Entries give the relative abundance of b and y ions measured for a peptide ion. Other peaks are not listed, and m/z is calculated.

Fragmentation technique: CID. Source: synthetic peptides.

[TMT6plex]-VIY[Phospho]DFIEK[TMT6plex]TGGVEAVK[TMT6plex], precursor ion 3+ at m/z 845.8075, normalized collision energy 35
329.24 (170) <b1>
376.28 (320) <y1>
442.32 (90) <b2>
475.34 (110) <y2>
546.38 (260) <y3>
673.92 (390) <y9²⁺>
675.42 (310) <y4>
685.35 (60) <b3>
738.45 (220) <y10²⁺>
773.92 (210) <b8²⁺>
774.49 (280) <y5>
794.99 (200) <y11²⁺>
800.38 (639) <b4>
824.44 (160) <b9²⁺>
831.51 (230) <y6>
852.95 (30) <b10²⁺>
868.52 (999) <y12²⁺>
881.47 (180) <b11²⁺>
888.54 (270) <y7>
926.04 (90) <y13²⁺>
931.00 (370) <b12²⁺>
947.45 (140) <b5>
989.58 (240) <y8>
995.52 (200) <b13²⁺>
1031.04 (220) <b14²⁺>
1047.55 (180) <y14²⁺>
1060.53 (150) <b6>
1080.57 (140) <b15²⁺>
1104.09 (529) <y15²⁺>
1189.57 (679) <b7>
1346.84 (10) <y9>
1475.88 (10) <y10>

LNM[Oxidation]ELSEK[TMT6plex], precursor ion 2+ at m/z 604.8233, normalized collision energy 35
228.13 (40) <b2>
375.17 (90) <b3>
376.28 (589) <y1>
491.26 (539) <y6²⁺>
504.21 (260) <b4>
505.32 (470) <y2>
548.28 (150) <y7²⁺>
592.35 (999) <y3>
617.30 (250) <b5>
704.33 (110) <b6>
705.43 (380) <y4>
833.37 (130) <b7>
834.48 (280) <y5>
981.51 (60) <y6>

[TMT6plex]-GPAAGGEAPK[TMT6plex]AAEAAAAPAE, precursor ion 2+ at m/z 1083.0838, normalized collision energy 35
526.32 (30) <b4>
647.88 (20) <b10²⁺>
683.40 (20) <b11²⁺>
718.92 (20) <b12²⁺>
769.40 (60) <b7>
783.44 (130) <b13²⁺>
818.96 (130) <b14²⁺>
820.43 (40) <y16²⁺>
840.44 (50) <b8>
854.48 (290) <b15²⁺>
855.95 (40) <y17²⁺>
889.99 (619) <b16²⁺>
891.47 (130) <y18²⁺>
925.51 (999) <b17²⁺>
937.49 (10) <b9>
939.99 (30) <y19²⁺>
974.04 (20) <b18²⁺>
1009.56 (80) <b19²⁺>
1325.73 (30) <y12>
1850.02 (20) <b17>

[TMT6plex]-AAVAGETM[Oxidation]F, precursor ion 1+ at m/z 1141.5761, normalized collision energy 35
372.24 (190) <b2>
414.17 (20) <y3>
471.31 (470) <b3>
542.35 (460) <b4>
543.21 (20) <y4>
599.37 (210) <b5>
600.23 (20) <y5>
671.27 (40) <y6>
728.41 (999) <b6>
770.34 (30) <y7>
829.46 (799) <b7>
841.38 (50) <y8>
976.50 (360) <b8>

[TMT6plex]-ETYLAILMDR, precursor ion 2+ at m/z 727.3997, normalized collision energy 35
290.15 (40) <y2>
359.21 (320) <b1>
416.24 (50) <y7²⁺>
421.19 (70) <y3>
460.26 (270) <b2>
534.27 (180) <y4>
623.32 (360) <b3>
647.35 (160) <y5>
718.39 (789) <y6>
736.41 (410) <b4>
807.45 (999) <b5>
831.48 (260) <y7>
920.53 (959) <b6>
994.54 (290) <y8>
1033.61 (490) <b7>
1095.59 (609) <y9>
1164.65 (110) <b8>
1279.68 (929) <b9>

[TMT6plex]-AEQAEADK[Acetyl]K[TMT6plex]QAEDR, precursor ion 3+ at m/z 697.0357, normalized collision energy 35
290.15 (70) <y2>
301.21 (30) <b1>
419.19 (10) <y3>
430.25 (80) <b2>
488.27 (20) <y6²⁺>
490.23 (30) <y4>
557.78 (10) <b8²⁺>
558.31 (70) <b3>
573.33 (999) <y7²⁺>
618.28 (30) <y5>
629.35 (70) <b4>
630.84 (50) <y8²⁺>
666.36 (170) <y9²⁺>
730.88 (30) <y10²⁺>
736.41 (150) <b9²⁺>
758.39 (130) <b5>
766.40 (30) <y11²⁺>
800.44 (120) <b10²⁺>
829.43 (30) <b6>
830.43 (100) <y12²⁺>
835.96 (20) <b11²⁺>
894.95 (60) <y13²⁺>
900.48 (200) <b12²⁺>
944.45 (340) <b7>
975.54 (10) <y6>
1114.56 (10) <b8>
1145.65 (10) <y7>

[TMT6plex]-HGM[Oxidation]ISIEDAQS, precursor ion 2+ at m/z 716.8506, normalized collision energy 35
234.11 (20) <y2>
367.23 (20) <b1>
386.20 (10) <b5²⁺>
420.17 (10) <y4>
442.75 (10) <b6²⁺>
507.27 (100) <b7²⁺>
549.22 (20) <y5>
564.78 (480) <b8²⁺>
571.29 (30) <b3>
600.30 (470) <b9²⁺>
662.30 (10) <y6>
664.33 (999) <b10²⁺>
684.37 (190) <b4>
749.33 (10) <y7>
771.40 (40) <b5>
884.49 (170) <b6>
1013.53 (120) <b7>
1066.47 (10) <y10>
1128.56 (80) <b8>
1199.59 (160) <b9>

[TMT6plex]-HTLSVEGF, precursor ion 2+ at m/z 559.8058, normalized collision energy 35
166.09 (60) <y1>
223.11 (50) <y2>
334.70 (70) <b4²⁺>
352.15 (80) <y3>
367.23 (30) <b1>
384.23 (70) <b5²⁺>
448.76 (999) <b6²⁺>
451.22 (40) <y4>
468.28 (110) <b2>
477.27 (759) <b7²⁺>
538.25 (160) <y5>
581.36 (200) <b3>
651.33 (20) <y6>
668.39 (130) <b4>
752.38 (20) <y7>
767.46 (370) <b5>
896.50 (120) <b6>
953.53 (40) <b7>